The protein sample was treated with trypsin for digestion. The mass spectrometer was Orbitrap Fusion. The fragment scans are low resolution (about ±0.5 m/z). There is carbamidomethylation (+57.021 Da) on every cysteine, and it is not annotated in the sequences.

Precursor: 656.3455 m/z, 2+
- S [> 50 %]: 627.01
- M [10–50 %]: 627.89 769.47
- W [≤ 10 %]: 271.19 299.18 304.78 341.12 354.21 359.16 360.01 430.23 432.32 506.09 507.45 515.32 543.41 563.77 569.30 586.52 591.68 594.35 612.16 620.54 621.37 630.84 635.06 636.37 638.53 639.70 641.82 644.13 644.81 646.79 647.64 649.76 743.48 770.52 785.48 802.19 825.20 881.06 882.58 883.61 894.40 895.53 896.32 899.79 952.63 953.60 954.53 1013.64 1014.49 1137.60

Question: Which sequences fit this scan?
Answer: GGAIMIISHQER (99%)

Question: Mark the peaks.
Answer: b5+ = 430.23, y3+ = 432.32, y8++ = 507.45, a6+ = 515.32, b6+ = 543.41, y4+ = 569.30, precursor-H2O++ = 647.64, b8+ = 743.48, y6+ = 769.47, y6+ iso1 = 770.52, y7+ = 882.58, y7+ iso1 = 883.61, y8+ = 1013.64, y8+ iso1 = 1014.49, b11+ = 1137.60

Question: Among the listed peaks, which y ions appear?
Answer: y3, y4, y6, y7 and y8.